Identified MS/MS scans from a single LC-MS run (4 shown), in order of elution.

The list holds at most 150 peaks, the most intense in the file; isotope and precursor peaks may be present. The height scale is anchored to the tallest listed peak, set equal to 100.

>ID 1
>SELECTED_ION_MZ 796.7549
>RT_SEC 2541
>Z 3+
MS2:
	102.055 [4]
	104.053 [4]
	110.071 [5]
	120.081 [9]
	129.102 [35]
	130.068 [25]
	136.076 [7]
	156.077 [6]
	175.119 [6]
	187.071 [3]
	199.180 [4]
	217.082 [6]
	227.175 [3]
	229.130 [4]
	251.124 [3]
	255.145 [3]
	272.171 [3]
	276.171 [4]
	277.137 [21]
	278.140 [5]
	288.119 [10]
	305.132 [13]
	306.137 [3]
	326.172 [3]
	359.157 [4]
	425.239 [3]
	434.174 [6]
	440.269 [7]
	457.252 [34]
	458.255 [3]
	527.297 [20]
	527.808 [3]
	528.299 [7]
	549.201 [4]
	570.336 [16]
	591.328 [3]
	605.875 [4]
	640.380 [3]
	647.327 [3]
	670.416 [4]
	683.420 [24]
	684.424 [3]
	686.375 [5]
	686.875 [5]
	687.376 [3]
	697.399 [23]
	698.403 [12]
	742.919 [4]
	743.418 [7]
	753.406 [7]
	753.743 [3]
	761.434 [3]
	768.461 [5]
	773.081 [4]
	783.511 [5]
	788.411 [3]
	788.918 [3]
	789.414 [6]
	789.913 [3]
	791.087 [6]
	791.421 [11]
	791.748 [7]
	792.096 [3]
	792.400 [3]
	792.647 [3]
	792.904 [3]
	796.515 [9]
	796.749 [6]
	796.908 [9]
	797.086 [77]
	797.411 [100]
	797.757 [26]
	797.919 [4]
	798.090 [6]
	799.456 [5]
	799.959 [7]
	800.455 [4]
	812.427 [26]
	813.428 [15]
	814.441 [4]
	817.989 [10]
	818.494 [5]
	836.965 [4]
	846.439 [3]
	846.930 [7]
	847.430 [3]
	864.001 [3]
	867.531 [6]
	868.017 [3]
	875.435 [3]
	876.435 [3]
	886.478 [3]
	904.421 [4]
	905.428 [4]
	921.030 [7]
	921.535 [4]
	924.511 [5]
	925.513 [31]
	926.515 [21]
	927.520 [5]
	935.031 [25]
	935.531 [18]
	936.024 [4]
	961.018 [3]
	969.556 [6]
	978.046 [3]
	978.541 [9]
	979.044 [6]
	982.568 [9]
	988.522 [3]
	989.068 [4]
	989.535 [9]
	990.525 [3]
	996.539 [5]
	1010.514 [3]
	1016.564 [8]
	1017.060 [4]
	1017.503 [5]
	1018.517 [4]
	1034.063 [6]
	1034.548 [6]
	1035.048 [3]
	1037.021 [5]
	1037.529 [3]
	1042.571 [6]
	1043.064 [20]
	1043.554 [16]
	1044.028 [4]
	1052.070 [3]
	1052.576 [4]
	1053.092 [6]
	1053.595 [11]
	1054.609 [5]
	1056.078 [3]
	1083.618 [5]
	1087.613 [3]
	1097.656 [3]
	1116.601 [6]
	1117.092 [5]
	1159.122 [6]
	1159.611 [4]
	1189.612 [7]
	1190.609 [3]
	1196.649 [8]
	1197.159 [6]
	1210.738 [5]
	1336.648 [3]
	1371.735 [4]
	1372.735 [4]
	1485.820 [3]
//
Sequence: [Delta:H(2)C(2)]-MFEDNKLLGNFKLDGISPAPR
Reliability: 85%
Mass error: +5.1 ppm; Intensity explained: 33%
Identified fragments:
175.119	y1+
272.171	y2+
440.269	y4+
527.297	y5+
640.380	y6+
697.399	y7+
812.427	y8+
925.513	y9+
1053.595	y10+
1371.735	y13+
686.375	y13++
742.919	y14++
799.456	y15++
978.046	y18++
1042.571	y19++
305.132	b2+
434.174	b3+
549.201	b4+
904.421	b7+
1017.503	b8+
846.439	b14++
255.145	y2-NH3+
1034.063	y19-NH3++
130.068	a1+
277.137	a2+
876.435	a7+
791.087	parent-NH3+++
796.749	parent+++
102.055	imm E
104.053	imm M
120.081	imm F
278.140	a2+ M+1
306.137	b2+ M+1
528.299	y5+ M+1
686.875	y13++ M+1
687.376	y13++ M+2
698.403	y7+ M+1
743.418	y14++ M+1
791.421	parent-NH3+++ M+1
791.748	parent-NH3+++ M+2
799.959	y15++ M+1
800.455	y15++ M+2
813.428	y8+ M+1
905.428	b7+ M+1
926.515	y9+ M+1
927.520	y9+ M+2
1372.735	y13+ M+1

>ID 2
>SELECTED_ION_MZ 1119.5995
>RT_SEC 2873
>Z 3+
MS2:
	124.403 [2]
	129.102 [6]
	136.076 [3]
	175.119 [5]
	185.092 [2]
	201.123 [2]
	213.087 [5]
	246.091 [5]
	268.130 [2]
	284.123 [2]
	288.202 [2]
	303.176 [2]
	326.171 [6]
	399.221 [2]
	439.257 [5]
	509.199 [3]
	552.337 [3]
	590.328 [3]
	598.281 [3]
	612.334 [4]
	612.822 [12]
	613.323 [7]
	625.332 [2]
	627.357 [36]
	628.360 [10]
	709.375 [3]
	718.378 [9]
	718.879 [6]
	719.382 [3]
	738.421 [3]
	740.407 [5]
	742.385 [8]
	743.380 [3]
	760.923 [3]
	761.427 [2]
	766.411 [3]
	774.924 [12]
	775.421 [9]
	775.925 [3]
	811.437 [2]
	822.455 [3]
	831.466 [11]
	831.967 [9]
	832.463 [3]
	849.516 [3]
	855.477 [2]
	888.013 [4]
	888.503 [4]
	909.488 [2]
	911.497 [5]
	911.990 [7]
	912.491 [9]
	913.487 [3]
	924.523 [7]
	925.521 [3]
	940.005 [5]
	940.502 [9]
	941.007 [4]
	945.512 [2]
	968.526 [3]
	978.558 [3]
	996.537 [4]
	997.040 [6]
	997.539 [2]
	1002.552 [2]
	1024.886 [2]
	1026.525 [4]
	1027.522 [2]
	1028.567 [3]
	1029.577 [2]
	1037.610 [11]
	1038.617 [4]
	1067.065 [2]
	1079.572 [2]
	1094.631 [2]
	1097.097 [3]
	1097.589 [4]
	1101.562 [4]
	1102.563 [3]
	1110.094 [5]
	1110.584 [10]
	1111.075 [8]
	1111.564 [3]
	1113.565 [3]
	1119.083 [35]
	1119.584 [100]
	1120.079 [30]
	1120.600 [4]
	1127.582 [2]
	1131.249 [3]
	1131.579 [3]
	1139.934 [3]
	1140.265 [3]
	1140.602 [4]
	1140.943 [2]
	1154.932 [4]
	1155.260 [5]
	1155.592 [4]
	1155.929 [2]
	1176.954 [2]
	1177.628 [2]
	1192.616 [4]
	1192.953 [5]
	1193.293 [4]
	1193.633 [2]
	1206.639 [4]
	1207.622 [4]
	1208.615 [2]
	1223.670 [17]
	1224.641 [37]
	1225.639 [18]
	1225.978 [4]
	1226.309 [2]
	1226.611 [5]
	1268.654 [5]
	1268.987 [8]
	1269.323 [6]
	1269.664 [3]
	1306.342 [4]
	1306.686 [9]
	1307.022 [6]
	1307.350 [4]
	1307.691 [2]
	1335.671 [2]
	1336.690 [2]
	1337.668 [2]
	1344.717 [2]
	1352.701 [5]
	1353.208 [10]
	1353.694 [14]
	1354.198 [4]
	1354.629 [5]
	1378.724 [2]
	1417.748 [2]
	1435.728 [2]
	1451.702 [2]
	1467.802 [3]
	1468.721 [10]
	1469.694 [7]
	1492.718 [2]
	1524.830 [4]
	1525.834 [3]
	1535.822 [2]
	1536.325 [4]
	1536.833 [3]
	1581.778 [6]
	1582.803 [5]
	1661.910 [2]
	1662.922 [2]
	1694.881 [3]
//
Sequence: QRVGLADALLGEPDLLILDEPTNGLDPNQIR as its M+1 isotope
Reliability: 99%
Molecular formula: C146H243N41O49; Intensity explained: 43%
Identified fragments:
175.119	y1+
288.202	y2+
627.357	y5+
742.385	y6+
855.477	y7+
912.491	y8+
1026.525	y9+
1127.582	y10+
1224.641	y11+
612.822	y11++
1353.694	y12+
1468.721	y13+
1581.778	y14+
1694.881	y15+
1067.065	y19++
740.407	b7+
811.437	b8+
924.523	b9+
1037.610	b10+
1094.631	b11+
1223.670	b12+
612.334	b12++
1435.728	b14+
718.378	b14++
774.924	b15++
1661.910	b16+
831.466	b16++
888.013	b17++
1207.622	y11-NH3+
1335.671	y12-H2O+
1451.702	y13-NH3+
1206.639	b12-NH3+
1417.748	b14-H2O+
709.375	b14-H2O++
766.411	b15-NH3++
822.455	b16-H2O++
1582.803	b30-NH3++
185.092	PD-CO internal
213.087	PD internal
284.123	GEP internal
326.171	PDL internal
439.257	PDLL internal
552.337	PDLLI internal
598.281	PTNGLD internal
613.323	y11++ M+1
628.360	y5+ M+1
718.879	b14++ M+1
719.382	b14++ M+2
775.421	b15++ M+1
775.925	b15++ M+2
831.967	b16++ M+1
832.463	b16++ M+2
913.487	y8+ M+1
925.521	b9+ M+1
1027.522	y9+ M+1
1038.617	b10+ M+1
1208.615	y11-NH3+ M+1
1225.639	y11+ M+1
1662.922	b16+ M+1

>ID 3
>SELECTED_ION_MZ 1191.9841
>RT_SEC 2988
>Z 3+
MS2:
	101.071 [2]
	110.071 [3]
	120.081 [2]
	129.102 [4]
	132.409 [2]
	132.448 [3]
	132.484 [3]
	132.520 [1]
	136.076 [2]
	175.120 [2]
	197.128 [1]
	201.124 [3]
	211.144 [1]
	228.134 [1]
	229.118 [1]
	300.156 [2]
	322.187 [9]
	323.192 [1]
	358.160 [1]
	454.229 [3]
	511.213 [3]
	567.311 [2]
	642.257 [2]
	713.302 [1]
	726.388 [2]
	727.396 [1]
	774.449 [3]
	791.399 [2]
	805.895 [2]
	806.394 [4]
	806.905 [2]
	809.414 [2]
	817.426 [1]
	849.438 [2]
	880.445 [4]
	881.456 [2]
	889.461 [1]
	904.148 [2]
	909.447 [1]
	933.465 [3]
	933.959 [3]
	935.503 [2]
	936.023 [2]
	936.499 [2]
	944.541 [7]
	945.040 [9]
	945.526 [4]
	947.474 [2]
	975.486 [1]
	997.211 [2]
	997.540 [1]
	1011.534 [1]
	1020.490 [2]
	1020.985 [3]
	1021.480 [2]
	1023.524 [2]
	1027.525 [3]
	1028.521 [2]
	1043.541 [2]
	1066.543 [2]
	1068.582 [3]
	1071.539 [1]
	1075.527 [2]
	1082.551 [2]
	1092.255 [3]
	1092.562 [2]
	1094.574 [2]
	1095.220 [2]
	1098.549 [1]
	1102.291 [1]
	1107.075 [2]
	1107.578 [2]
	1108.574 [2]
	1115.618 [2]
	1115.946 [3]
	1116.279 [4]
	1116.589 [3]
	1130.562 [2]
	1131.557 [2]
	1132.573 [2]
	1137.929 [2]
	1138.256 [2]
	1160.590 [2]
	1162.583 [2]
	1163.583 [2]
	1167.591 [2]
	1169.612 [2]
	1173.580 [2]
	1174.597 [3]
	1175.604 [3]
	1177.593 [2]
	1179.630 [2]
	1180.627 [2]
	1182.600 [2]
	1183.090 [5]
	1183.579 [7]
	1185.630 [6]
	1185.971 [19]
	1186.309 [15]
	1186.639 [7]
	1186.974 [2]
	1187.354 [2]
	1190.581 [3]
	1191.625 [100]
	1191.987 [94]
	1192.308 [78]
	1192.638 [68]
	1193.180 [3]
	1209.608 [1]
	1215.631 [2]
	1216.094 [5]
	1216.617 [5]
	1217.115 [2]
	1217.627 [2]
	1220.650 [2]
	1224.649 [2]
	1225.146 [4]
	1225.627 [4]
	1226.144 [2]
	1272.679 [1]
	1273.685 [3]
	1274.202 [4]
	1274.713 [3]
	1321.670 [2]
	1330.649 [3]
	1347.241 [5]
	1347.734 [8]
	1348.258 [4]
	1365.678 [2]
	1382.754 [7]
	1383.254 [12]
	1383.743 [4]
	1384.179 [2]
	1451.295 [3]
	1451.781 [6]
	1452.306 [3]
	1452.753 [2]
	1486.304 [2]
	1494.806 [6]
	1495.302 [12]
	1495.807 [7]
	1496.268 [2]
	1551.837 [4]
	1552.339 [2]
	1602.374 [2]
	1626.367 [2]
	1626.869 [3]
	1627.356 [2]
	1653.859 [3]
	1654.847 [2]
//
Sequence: EVAATISHAFYPVALDQRDELLLALLKGTDFR as its M+1 isotope
Reliability: 90%
Molecular formula: C163H258N42O48; Intensity explained: 24%
Identified fragments:
175.120	y1+
322.187	y2+
944.541	y16++
1273.685	y22++
1347.241	y23++
1382.754	y24++
1451.295	y25++
1494.806	y26++
229.118	b2+
300.156	b3+
809.414	b8+
880.445	b9+
1027.525	b10+
1220.650	b22++
1626.367	b30++
936.023	y16-NH3++
1486.304	y26-NH3++
454.229	b5-H2O+
567.311	b6-H2O+
791.399	b8-H2O+
1098.549	b20-H2O++
201.124	a2+
1185.630	parent-H2O+++
1185.971	parent-NH3+++
358.160	DEL internal
101.071	imm Q
110.071	imm H
120.081	imm F
136.076	imm Y
323.192	y2+ M+1
945.040	y16++ M+1
1028.521	b10+ M+1
1186.309	parent-NH3+++ M+1
1186.639	parent-NH3+++ M+2
1186.974	parent-NH3+++ M+3
1347.734	y23++ M+1
1383.254	y24++ M+1
1495.302	y26++ M+1
1495.807	y26++ M+2
1626.869	b30++ M+1

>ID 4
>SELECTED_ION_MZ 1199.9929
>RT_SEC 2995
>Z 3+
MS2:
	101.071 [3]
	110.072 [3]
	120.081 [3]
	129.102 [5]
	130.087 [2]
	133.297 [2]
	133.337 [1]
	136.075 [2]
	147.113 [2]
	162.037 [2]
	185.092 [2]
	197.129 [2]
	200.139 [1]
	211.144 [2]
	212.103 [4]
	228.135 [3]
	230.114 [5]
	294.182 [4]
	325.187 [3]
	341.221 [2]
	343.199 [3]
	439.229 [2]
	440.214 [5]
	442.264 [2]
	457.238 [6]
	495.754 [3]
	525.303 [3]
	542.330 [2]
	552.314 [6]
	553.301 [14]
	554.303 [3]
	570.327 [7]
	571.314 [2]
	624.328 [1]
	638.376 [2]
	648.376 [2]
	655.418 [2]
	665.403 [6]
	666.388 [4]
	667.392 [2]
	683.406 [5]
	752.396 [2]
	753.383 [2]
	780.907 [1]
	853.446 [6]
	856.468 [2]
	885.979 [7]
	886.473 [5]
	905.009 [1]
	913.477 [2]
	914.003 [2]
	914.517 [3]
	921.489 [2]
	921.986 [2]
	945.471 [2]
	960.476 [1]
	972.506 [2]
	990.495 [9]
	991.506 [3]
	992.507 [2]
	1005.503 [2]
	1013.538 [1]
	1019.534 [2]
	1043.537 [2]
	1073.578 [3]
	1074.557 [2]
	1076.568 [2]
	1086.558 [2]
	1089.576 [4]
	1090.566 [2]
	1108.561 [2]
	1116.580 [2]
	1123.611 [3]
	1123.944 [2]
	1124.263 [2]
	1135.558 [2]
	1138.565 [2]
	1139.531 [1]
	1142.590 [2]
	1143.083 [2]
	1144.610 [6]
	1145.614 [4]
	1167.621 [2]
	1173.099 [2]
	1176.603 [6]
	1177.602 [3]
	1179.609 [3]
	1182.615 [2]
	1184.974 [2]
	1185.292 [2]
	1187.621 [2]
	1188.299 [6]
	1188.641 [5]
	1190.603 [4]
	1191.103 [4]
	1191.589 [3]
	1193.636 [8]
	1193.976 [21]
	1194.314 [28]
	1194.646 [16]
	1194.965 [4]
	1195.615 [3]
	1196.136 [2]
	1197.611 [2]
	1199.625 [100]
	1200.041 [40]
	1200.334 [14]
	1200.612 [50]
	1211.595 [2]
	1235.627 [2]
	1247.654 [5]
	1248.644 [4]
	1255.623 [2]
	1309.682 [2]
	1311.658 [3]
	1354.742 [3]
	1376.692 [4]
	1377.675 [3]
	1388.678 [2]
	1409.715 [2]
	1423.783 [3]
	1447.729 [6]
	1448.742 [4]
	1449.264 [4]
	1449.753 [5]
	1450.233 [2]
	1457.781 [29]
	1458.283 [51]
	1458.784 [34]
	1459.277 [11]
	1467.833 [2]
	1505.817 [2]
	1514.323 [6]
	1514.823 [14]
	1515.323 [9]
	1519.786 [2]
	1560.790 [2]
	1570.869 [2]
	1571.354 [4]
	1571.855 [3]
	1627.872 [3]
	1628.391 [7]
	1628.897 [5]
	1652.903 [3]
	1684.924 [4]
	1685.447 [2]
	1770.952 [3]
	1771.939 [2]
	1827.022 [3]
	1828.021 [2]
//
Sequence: QTINLLPAEVRPYFIAPLLAEASVHTNTSGVFK as its M+1 isotope
Reliability: 99%
Molecular formula: C166H262N42O47; Intensity explained: 54%
Identified fragments:
147.113	y1+
294.182	y2+
197.129	y3++
752.396	y7+
853.446	y8+
990.495	y9+
495.754	y9++
1089.576	y10+
1176.603	y11+
1247.654	y12+
624.328	y12++
1376.692	y13+
1447.729	y14+
1560.790	y15+
780.907	y15++
1770.952	y17+
885.979	y17++
921.489	y18++
1457.781	y27++
1514.323	y28++
1570.869	y29++
1627.872	y30++
230.114	b2+
343.199	b3+
457.238	b4+
570.327	b5+
683.406	b6+
1827.022	b16+
914.003	b16++
129.102	y1-H2O+
130.087	y1-NH3+
972.506	y9-H2O+
1173.099	y22-NH3++
1449.264	y27-NH3++
1505.817	y28-NH3++
212.103	b2-H2O+
325.187	b3-H2O+
439.229	b4-H2O+
440.214	b4-NH3+
552.314	b5-H2O+
553.301	b5-NH3+
665.403	b6-H2O+
666.388	b6-NH3+
905.009	b16-H2O++
101.071	a1+
542.330	a5+
655.418	a6+
1193.636	parent-H2O+++
1193.976	parent-NH3+++
200.139	IN-CO internal
211.144	LP internal
228.135	IN internal
341.221	INL internal
442.264	TINL internal
110.072	imm H
120.081	imm F
136.075	imm Y
554.303	b5-NH3+ M+1
667.392	b6-NH3+ M+1
886.473	y17++ M+1
921.986	y18++ M+1
991.506	y9+ M+1
992.507	y9+ M+2
1177.602	y11+ M+1
1194.314	parent-NH3+++ M+1
1194.646	parent-NH3+++ M+2
1448.742	y14+ M+1
1449.753	y27-NH3++ M+1
1458.283	y27++ M+1
1458.784	y27++ M+2
1459.277	y27++ M+3
1514.823	y28++ M+1
1515.323	y28++ M+2
1828.021	b16+ M+1

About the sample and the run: The sample comes from Akkermansia muciniphila ATCC BAA-835. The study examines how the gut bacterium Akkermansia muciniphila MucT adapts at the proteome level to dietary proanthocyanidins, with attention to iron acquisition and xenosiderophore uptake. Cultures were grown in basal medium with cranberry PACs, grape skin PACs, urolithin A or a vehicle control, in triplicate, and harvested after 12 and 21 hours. The protease here was trypsin. Acquisition details: instrument Orbitrap Exploris 480, fragmentation HCD.